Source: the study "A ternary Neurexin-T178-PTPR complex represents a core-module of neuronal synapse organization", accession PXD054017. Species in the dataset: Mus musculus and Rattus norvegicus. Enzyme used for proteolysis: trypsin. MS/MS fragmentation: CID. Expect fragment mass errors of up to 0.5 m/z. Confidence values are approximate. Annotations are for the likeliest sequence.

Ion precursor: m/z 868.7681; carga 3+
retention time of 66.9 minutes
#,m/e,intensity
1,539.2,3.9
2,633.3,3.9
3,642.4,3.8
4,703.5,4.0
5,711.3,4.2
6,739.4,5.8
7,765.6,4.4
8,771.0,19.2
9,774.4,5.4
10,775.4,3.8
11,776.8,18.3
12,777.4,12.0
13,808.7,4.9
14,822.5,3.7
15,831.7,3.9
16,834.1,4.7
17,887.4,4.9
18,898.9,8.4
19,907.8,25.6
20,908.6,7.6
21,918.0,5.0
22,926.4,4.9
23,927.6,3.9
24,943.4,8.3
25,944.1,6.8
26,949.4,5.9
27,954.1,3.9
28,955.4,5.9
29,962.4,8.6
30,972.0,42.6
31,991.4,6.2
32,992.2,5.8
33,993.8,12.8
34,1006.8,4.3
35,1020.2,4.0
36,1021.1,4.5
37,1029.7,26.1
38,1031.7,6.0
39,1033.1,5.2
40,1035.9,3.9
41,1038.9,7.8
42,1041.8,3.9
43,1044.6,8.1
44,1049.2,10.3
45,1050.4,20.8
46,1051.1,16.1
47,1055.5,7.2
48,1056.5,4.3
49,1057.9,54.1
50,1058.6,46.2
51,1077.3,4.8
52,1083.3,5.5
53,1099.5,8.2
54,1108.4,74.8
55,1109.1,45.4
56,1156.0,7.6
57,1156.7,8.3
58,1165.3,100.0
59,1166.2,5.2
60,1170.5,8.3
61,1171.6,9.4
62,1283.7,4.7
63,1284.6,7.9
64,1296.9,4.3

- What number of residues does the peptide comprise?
  Peptide length = 25 residues.

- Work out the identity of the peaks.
  539.2 is y5, 711.3 is y7, 765.6 is y14(2+), 776.8 is y23(3+), 898.9 is y17-NH3(2+) or y17-H2O(2+), 907.8 is y17(2+), 926.4 is y9, 943.4 is y18(2+), 962.4 is b10, 972.0 is y19(2+), 1055.5 is y10, 1056.5 is y10+i, 1057.9 is y21(2+), 1058.6 is b11-NH3, 1108.4 is y22(2+), 1170.5 is y11, 1283.7 is y12

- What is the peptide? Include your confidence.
  #1 YILTGDGAGNLFVIDENTGDIHAAK (confident)

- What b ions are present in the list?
  b10.